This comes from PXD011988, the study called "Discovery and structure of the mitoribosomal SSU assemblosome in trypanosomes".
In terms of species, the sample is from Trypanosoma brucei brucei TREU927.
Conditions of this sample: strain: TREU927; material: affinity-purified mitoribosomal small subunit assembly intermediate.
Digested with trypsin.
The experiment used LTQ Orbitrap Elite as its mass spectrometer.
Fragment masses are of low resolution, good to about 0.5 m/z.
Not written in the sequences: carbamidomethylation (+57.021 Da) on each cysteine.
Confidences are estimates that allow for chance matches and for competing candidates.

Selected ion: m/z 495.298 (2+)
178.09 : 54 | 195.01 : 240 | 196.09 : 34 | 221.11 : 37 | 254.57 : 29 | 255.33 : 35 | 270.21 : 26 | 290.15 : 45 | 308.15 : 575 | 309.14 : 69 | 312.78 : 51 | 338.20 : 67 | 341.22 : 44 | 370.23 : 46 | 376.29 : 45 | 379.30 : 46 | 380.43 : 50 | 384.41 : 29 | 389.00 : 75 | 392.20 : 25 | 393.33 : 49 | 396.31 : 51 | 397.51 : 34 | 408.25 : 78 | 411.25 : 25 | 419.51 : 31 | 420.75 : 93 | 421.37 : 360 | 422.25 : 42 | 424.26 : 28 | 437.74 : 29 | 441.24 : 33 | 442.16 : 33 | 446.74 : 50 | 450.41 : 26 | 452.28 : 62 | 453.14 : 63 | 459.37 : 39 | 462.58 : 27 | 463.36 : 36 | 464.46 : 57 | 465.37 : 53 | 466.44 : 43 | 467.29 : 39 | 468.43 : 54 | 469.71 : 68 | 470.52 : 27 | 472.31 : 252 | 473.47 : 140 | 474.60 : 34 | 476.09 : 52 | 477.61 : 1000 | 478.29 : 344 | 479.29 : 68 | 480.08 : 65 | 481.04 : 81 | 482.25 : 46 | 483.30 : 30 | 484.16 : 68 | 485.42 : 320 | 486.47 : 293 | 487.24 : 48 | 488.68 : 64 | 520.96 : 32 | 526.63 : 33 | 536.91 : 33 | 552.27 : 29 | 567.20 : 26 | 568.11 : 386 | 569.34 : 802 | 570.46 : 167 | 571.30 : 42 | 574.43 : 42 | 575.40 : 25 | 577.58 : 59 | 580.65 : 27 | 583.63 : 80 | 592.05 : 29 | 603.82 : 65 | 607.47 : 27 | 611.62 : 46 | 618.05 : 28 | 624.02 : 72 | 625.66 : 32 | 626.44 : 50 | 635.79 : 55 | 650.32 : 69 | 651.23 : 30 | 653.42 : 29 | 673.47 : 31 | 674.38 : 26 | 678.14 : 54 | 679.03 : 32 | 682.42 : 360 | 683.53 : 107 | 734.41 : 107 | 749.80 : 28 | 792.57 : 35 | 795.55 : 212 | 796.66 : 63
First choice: GHLLPSLPR
Conf.: firm
Other candidates: n/a
Modified residues: none; Monoisotopic mass: 988.5818 Da; Protein: Mitochondrial SSU ribosomal protein (Tb11.02.0130, Q386Q7); Protein positions: 472-480; Taxon: Trypanosoma brucei
Peak assignments: y4 = 472.31, y5 = 569.34, y6 = 682.42, y7 = 795.55, b2 = 195.01, b3 = 308.15, b4 = 421.37, b3-H2O = 290.15, b4 M+1 = 422.25, y5 M+1 = 570.46, y6 M+1 = 683.53, y7 M+1 = 796.66